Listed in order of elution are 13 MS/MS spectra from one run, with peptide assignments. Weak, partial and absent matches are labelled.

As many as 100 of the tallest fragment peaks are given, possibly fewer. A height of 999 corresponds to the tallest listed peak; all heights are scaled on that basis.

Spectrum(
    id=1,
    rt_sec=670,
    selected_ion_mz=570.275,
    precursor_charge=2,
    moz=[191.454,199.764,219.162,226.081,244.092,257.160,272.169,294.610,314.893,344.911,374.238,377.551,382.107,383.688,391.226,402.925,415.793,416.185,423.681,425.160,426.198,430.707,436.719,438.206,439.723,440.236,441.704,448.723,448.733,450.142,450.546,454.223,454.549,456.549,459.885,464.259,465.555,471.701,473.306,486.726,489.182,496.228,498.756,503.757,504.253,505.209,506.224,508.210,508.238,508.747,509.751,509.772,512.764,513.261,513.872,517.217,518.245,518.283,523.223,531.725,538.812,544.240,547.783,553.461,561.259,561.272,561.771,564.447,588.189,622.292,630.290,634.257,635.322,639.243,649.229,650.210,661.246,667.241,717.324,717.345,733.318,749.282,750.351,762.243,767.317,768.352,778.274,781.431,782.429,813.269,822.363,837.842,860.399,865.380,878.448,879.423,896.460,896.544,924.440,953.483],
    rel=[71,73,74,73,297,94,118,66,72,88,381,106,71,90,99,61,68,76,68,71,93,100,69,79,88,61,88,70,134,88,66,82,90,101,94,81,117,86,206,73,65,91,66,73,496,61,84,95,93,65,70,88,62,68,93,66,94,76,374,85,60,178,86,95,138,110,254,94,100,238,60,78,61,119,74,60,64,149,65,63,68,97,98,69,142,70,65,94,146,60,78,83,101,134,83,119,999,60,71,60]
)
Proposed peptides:
  DQN[Deamidated]GNHVVQK (confidence 80%)
  DQNGN[Deamidated]HVVQK (confidence 20%)
Same sequence; the site is what is uncertain.
Annotation, assuming the first: b2-H2O 226.081, b2 244.092, y2-H2O 257.160, y3 374.238, y7++ 391.226, y8++ 448.733, int. HVVQ 464.259, y4 473.306, y9-NH3++ 504.253, y9++ 512.764, y9++ isotope 513.261, prec-H2O++ 561.272, prec-NH3++ 561.771, b6-H2O 649.229, b6-NH3 650.210, b6 667.241, b7-NH3 749.282, y7 781.431, b8 865.380, y8-NH3 879.423, y8 896.460

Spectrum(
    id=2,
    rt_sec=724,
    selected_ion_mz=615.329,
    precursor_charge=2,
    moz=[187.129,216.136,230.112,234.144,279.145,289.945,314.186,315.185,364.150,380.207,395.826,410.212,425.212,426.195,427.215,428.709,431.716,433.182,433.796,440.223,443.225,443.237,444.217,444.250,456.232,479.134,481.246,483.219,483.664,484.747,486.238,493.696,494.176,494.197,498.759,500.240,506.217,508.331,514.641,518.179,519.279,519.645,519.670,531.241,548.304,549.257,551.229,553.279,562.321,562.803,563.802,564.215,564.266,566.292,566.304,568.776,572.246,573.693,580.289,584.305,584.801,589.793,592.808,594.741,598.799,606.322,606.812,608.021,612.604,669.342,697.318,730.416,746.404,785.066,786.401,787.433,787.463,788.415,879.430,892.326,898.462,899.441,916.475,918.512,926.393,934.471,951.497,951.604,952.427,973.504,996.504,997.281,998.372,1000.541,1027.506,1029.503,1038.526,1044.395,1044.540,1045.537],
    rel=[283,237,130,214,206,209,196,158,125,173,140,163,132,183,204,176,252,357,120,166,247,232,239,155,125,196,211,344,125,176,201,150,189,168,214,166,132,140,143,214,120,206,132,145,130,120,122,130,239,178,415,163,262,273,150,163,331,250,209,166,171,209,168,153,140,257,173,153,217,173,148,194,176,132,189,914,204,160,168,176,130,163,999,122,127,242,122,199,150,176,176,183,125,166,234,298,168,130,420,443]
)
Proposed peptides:
  [Carbamidomethyl]-KQEGPATQVSK (confidence 90%)
Intensity explained: 34%
Annotation: y2-H2O 216.136, y2 234.144, b2 314.186, b3-H2O 425.212, b3-NH3 426.195, b8-H2O++ 440.223, b3 443.225, y4-NH3 444.250, b4-NH3 483.219, b9++ 498.759, b4 500.240, y5 562.321, int. PATQVS 584.305, prec-H2O++ 606.322, prec-NH3++ 606.812, y7 730.416, y8 787.433, b8-H2O 879.430, y9-H2O 898.462, y9-NH3 899.441, y9 916.475, b9 996.504, y10-NH3 1027.506, y10 1044.540, y10 isotope 1045.537

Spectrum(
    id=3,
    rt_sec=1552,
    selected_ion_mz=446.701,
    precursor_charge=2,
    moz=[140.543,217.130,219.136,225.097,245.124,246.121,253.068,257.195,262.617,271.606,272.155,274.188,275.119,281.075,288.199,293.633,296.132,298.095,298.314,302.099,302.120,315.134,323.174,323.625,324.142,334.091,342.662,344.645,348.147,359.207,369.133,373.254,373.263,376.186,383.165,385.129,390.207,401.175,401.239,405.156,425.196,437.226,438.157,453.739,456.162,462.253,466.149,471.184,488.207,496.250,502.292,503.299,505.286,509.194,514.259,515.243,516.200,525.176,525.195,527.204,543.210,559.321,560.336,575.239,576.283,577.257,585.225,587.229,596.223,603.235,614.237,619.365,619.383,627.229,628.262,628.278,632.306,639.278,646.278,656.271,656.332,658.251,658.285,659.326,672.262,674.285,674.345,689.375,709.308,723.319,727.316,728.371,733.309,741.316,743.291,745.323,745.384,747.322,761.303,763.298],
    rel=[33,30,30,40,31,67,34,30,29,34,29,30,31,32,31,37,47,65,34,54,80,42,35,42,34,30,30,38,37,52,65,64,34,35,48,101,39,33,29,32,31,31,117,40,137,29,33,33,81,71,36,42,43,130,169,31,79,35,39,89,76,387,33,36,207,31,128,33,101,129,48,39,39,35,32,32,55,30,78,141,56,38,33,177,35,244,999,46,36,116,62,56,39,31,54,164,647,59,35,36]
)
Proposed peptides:
  FAC[Carbamidomethyl]HSASL (confidence 99%)
Intensity explained: 20%
Annotation: y2 219.136, b5++ 302.120, a4 488.207, y5-H2O 496.250, y5 514.259, b4 516.200, a5 575.239, b5-H2O 585.225, b5 603.235, b6-H2O 656.271, y6 674.285, y7-H2O 727.316, a7 733.309, b7-H2O 743.291, y7 745.323, b7 761.303

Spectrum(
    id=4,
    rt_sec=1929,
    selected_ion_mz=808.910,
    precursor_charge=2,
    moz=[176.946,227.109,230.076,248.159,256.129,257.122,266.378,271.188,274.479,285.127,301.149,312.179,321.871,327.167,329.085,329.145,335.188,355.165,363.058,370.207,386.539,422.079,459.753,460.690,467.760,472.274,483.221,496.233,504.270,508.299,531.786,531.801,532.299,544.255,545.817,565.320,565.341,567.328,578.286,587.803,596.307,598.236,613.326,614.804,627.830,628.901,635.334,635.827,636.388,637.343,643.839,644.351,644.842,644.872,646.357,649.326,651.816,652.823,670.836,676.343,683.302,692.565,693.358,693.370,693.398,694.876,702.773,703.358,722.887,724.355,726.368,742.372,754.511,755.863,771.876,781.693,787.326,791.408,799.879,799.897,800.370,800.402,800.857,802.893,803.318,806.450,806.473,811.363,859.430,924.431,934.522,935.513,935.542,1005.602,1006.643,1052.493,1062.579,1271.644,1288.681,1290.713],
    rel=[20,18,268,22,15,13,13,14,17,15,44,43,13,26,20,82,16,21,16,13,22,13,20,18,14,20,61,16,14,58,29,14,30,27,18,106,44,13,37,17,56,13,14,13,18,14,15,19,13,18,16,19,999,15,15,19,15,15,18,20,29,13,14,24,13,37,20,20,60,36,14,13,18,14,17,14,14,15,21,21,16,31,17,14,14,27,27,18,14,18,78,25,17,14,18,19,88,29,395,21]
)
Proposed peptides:
  [Carbamidomethyl]-DGVPEGAQLQGPVHR (confidence 85%)
  none of these (confidence 15%)
Intensity explained: 67%
Annotation: b2 230.076, int. GAQ 257.122, a3 301.149, y2 312.179, b3 329.145, int. QLQ 370.207, y8++ 467.760, int. PEGAQ 483.221, y4 508.299, y10++ 531.801, y5 565.320, y11-NH3++ 587.803, y11++ 596.307, y12-H2O++ 635.827, y12++ 644.842, y6-NH3 676.343, b7 683.302, y6 693.370, y14++ 722.887, prec-H2O++ 799.897, prec-NH3++ 800.402, y7 806.473, b8 811.363, b9 924.431, y8 934.522, b10 1052.493, y10 1062.579, y12-NH3 1271.644, y12 1288.681

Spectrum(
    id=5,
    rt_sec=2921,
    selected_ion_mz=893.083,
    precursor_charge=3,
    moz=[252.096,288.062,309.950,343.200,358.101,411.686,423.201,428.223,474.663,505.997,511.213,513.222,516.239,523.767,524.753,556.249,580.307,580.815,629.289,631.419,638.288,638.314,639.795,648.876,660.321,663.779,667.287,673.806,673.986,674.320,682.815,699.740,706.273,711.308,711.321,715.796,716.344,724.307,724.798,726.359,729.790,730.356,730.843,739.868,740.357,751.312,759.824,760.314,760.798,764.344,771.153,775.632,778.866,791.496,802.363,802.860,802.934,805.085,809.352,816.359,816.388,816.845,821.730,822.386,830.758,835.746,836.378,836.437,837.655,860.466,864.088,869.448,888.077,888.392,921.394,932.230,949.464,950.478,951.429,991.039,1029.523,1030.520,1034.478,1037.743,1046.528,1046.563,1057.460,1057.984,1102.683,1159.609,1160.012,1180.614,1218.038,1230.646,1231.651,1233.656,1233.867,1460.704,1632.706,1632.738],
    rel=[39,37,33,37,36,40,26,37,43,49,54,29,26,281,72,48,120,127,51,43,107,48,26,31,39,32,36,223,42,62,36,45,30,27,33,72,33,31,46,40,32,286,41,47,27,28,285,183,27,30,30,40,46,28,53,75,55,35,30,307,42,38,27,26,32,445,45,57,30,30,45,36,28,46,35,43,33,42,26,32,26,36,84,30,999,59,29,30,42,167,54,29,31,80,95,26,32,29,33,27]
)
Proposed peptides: no confident match

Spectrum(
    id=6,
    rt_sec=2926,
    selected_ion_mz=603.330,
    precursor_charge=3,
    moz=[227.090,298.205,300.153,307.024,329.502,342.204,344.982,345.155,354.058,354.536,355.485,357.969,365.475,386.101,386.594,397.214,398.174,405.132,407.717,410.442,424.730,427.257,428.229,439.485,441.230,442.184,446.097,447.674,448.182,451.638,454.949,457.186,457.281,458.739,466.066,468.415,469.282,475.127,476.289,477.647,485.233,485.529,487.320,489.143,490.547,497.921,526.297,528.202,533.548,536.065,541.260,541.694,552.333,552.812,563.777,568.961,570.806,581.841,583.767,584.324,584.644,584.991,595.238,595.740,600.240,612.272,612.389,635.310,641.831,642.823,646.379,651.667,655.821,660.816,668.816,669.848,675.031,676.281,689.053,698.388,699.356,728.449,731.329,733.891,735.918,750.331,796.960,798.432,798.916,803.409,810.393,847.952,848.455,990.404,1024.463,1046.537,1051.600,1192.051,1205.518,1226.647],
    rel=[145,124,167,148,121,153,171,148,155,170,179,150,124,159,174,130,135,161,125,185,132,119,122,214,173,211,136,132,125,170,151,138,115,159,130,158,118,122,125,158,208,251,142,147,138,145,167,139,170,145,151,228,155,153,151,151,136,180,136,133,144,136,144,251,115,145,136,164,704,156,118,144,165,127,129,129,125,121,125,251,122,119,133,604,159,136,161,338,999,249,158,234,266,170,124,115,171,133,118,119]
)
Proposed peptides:
  LVEALC[Carbamidomethyl]AEH[Carbamidomethyl]QINLIK (confidence 35%)
  LVEALC[Carbamidomethyl]AE[Carbamidomethyl]HQINLIK (confidence 5%)
  none of these (confidence 60%)
Same sequence; the site is what is uncertain.
Annotation, assuming the first: b3 342.204, y4 487.320, y8++ 526.297, y9-H2O++ 552.812, y10++ 641.831, y11++ 698.388, y12++ 733.891, y14++ 847.952, y14++ isotope 848.455, y8 1051.600

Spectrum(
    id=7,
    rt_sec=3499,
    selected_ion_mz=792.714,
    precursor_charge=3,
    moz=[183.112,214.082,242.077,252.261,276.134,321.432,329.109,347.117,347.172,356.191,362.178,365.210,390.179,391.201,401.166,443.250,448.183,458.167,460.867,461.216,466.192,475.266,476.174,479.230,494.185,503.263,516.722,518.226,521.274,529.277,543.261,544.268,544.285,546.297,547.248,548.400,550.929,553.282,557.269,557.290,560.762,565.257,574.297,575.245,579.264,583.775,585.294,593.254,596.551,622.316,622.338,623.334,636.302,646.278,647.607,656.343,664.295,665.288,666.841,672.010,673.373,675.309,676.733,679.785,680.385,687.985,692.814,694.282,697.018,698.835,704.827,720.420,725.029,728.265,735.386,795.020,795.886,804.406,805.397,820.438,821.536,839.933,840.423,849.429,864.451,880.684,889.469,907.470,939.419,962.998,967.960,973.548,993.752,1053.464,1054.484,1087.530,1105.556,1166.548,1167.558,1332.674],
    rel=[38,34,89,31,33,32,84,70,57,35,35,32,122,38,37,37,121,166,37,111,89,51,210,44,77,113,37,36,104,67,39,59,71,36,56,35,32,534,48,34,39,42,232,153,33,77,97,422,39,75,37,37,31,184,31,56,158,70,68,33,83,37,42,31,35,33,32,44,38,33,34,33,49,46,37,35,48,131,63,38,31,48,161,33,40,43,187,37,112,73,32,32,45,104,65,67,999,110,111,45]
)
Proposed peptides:
  DSGSFVAFQNIPGSELM[Carbamidomethyl]SSFAK (confidence 75%)
  none of these (confidence 25%)
Annotation: y3++ 183.112, b3-H2O 242.077, b4-H2O 329.109, b4 347.117, int. AFQ 347.172, int. QNI 356.191, int. FQN 390.179, int. AFQN 461.216, a5 466.192, b5-H2O 476.174, b5 494.185, int. FQNI 503.263, int. SELM[Carbamidomethyl] 518.226, y5-H2O 521.274, y10++ 557.269, a6 565.257, b6-H2O 575.245, b6 593.254, a7 636.302, b7-H2O 646.278, b7 664.295, y7 840.423, b9 939.419, b10 1053.464, y20++ 1087.530, b11 1166.548, b11 isotope 1167.558

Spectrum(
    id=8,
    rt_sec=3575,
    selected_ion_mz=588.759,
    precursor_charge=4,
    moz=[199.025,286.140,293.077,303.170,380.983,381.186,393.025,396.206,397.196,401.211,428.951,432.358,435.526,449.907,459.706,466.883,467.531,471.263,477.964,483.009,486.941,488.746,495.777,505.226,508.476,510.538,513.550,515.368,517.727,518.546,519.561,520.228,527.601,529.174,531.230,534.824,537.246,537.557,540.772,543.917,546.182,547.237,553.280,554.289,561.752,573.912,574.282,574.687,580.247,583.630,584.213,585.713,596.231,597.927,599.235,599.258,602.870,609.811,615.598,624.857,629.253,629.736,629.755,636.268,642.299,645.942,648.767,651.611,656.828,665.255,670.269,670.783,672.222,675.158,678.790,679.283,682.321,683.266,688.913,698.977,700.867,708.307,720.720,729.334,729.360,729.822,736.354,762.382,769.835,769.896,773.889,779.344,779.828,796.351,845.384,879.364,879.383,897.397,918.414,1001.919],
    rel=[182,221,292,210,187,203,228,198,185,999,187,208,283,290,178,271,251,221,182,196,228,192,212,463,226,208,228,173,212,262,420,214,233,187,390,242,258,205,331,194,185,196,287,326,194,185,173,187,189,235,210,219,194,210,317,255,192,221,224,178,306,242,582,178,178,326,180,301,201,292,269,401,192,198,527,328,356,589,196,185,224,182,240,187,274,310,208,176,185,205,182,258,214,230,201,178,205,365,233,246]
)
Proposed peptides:
  DVHEDSLTVVFENNWQPER with a calcium ion in place of two protons (+37.947 Da); the site is not settled (confidence 40%)
  none of these (confidence 60%)
Annotation: y3 401.211, b5 596.231, y9++ 629.253, b6-H2O 665.255, y10-NH3++ 670.269, y10++ 678.790, b6 683.266, y12-H2O++ 769.835, b7 796.351, b8-H2O 879.383, b8 897.397

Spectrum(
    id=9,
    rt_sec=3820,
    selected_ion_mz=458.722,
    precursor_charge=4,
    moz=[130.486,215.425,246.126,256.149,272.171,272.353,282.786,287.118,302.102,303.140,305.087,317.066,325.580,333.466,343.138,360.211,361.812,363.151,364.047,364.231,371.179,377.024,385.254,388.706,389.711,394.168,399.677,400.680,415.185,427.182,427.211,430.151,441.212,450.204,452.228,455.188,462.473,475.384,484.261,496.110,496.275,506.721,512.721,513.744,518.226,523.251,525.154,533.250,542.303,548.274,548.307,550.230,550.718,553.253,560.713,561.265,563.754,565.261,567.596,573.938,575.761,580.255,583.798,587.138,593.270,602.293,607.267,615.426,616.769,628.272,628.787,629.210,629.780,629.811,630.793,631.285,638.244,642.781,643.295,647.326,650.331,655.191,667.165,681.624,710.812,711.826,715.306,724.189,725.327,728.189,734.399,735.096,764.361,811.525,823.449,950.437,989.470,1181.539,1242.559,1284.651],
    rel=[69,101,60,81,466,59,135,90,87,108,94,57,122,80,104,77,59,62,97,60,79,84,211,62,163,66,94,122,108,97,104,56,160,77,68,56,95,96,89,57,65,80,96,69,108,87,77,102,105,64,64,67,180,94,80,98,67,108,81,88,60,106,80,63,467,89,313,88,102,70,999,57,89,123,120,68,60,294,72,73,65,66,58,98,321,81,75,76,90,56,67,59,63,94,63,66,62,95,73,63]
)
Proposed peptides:
  LPC[Carbamidomethyl]IYLVDSGGAYLPR with a calcium ion in place of two protons (+37.947 Da) (unlocalised) (confidence 40%)
  none of these (confidence 60%)
Annotation: y2 272.171, b3 371.179, y3 385.254, b4 484.261, b5 647.326

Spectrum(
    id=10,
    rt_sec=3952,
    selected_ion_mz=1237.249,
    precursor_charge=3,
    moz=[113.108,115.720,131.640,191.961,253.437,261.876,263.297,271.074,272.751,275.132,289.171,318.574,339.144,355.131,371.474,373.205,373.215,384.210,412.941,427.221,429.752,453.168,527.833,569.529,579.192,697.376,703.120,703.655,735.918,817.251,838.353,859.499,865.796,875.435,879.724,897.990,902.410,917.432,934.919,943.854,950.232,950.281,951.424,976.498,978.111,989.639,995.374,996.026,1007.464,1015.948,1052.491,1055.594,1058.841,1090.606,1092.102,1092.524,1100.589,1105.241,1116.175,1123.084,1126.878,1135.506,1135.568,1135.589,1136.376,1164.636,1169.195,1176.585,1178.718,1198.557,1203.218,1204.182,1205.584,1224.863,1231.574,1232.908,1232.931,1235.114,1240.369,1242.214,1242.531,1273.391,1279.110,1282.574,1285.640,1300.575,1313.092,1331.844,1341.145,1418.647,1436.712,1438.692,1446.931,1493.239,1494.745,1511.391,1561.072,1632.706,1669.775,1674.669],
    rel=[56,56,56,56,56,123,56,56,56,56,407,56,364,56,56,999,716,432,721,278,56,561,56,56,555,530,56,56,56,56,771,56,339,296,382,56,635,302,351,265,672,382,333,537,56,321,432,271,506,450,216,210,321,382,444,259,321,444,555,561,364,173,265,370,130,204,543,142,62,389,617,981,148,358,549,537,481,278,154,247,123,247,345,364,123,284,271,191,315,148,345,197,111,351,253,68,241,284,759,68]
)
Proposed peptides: no confident match

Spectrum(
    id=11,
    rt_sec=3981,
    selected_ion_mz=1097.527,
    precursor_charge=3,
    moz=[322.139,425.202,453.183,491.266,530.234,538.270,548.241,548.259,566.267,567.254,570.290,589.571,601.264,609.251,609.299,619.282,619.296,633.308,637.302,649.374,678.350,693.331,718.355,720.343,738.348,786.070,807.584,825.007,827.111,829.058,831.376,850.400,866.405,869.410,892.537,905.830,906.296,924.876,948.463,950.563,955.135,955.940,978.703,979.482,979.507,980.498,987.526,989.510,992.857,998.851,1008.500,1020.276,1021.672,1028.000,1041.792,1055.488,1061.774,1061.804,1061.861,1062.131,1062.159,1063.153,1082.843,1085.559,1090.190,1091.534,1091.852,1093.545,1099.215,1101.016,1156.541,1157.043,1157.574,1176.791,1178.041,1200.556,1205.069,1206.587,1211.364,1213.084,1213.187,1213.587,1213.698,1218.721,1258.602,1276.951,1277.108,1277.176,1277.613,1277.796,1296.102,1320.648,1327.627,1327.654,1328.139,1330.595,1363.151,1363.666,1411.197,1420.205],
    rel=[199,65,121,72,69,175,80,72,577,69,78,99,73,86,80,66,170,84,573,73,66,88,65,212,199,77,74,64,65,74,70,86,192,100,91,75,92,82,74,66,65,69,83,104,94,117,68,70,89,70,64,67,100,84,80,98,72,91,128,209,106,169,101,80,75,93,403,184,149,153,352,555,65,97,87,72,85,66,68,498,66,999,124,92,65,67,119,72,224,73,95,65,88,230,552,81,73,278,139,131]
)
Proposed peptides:
  SSFMLATQLNPLVEEEQLSSNC[Carbamidomethyl]VC[Carbamidomethyl]QIHR (confidence 90%)
Intensity explained: 46%
Annotation: b3 322.139, b4 453.183, a5 538.270, b5-H2O 548.259, b5 566.267, b6-H2O 619.296, b6 637.302, b7-H2O 720.343, b7 738.348, b8 866.405, b9 979.482, prec-H2O+++ 1091.534, prec-NH3+++ 1091.852, b10 1093.545, y19++ 1156.541, y19++ isotope 1157.043, y20++ 1213.084, y20++ isotope 1213.587, y21++ 1277.108, y21++ isotope 1277.613, y22++ 1327.627, y23++ 1363.151, y24-NH3++ 1411.197

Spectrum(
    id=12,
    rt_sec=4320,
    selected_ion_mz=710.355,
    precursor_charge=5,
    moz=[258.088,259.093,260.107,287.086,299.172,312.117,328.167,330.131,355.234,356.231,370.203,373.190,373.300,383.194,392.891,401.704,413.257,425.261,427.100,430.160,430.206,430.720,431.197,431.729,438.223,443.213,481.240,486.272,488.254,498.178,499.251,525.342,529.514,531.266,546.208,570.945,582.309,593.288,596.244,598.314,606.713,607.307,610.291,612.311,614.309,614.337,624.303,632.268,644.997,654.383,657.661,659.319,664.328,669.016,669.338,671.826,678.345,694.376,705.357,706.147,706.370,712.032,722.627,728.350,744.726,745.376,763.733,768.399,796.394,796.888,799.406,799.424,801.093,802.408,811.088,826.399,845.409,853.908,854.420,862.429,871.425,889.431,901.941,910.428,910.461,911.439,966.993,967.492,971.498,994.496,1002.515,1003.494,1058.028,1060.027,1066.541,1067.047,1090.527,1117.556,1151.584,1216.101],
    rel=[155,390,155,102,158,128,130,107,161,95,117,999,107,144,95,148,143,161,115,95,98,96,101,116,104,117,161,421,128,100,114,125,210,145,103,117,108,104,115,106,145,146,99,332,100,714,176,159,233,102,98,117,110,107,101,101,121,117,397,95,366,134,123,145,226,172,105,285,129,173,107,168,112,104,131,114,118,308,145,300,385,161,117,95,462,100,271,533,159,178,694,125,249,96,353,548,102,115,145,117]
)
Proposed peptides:
  [Carbamidomethyl]-MALIQMGSVEEAVQALIDLHNHDLGENHHLR (confidence 70%)
  none of these (confidence 30%)
Annotation: int. EE 259.093, b2 260.107, int. AVQ 299.172, int. EEA-H2O 312.117, int. EEA 330.131, int. LIQ 355.234, b3 373.190, y3 425.261, b4 486.272, y8++ 488.254, y13+++ 531.266, y15+++ 607.307, y10++ 614.309, b5 614.337, y16+++ 644.997, b6-NH3 728.350, b6 745.376, y13++ 796.394, y13++ isotope 796.888, b7 802.408, y21+++ 811.088, y7-NH3 845.409, y14++ 853.908, y7 862.429, b8-H2O 871.425, b8 889.431, y15-NH3++ 901.941, y15++ 910.461, y16++ 966.993, y16++ isotope 967.492, y17++ 1002.515, y18-NH3++ 1058.028, y18++ 1066.541, y18++ isotope 1067.047, y9 1090.527, b10 1117.556, y20++ 1151.584, y21++ 1216.101

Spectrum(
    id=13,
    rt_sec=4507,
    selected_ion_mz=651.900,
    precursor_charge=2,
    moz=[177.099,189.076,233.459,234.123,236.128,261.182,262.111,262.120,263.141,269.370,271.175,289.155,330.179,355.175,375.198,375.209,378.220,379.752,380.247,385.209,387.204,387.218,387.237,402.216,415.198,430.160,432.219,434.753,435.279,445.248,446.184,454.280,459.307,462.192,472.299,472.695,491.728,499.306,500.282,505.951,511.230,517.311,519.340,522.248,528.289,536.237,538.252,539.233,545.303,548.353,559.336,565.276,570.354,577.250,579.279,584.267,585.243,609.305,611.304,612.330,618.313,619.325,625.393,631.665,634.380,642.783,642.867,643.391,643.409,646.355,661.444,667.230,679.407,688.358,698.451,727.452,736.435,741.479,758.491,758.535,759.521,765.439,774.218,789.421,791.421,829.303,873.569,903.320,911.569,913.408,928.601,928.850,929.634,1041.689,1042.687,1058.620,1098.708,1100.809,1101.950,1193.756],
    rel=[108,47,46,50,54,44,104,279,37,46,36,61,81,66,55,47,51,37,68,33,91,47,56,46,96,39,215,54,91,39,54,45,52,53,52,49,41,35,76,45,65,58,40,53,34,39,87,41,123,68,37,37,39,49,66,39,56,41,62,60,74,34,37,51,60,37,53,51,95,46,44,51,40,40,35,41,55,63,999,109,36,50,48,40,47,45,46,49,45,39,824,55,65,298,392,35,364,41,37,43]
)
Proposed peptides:
  [Carbamidomethyl]-FGIGLPILFLR (confidence 85%)
  none of these (confidence 15%)
Intensity explained: 45%
Annotation: a1 177.099, a2 234.123, b2 262.120, y2-NH3 271.175, b3 375.198, y6++ 379.752, b4 432.219, y3 435.279, b5 545.303, y4 548.353, prec-NH3++ 643.391, y5 661.444, y6-NH3 741.479, y6 758.491, y8-NH3 911.569, y8 928.601, y9 1041.689, y10 1098.708

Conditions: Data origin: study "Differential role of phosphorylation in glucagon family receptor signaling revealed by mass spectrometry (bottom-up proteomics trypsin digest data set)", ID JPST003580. Source species: Homo sapiens. The sample: strain: FreeStyle 293-F; material: cells; treatment: biotinylated GCGR antagonist; dose: 1 µM; time: 10 min. The digesting enzyme was trypsin.